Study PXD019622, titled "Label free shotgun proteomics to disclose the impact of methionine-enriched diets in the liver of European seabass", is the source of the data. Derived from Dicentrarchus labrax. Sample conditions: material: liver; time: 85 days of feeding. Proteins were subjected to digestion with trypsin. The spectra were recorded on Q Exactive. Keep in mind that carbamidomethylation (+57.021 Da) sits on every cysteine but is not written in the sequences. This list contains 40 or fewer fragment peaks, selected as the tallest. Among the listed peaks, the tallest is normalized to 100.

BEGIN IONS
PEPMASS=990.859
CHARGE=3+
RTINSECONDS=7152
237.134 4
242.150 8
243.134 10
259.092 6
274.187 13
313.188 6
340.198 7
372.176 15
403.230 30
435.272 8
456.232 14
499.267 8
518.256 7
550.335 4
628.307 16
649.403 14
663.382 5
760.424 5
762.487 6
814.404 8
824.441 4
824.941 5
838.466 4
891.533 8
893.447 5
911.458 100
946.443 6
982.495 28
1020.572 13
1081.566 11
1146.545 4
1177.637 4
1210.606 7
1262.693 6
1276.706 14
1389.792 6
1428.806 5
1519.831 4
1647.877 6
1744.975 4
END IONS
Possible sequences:
#1 AAVAWEPNKPLVIEEIEVAPPQAN(deam)EVR: 99%
Molecular formula: C134H212N34O42; Calculated mass: 2969.5498 Da; Bonds covered: 16 of 26; Neutral mass: 2969.555 Da; Order taken from the database: A1-V3, P7-L11, P21-A23, V26-R27
Annotated peaks:
  911.458 y8
  403.230 y3
  982.495 y9
  628.307 b6
  372.176 int. IEE
  649.403 int. PNKPLV
  456.232 y8²⁺
  1276.706 b12
  274.187 y2
  1081.566 y10
  243.134 int. IE
  814.404 y7
  499.267 b5
  242.150 b3
  340.198 int. PNK
  1210.606 y11
  518.256 y4
  1389.792 b13
  259.092 int. EE
  313.188 b4
  1647.877 b15
  893.447 y8-H2O
  824.941 b15²⁺ iso1
  1177.637 b11
  824.441 b15²⁺
  550.335 int. PNKPL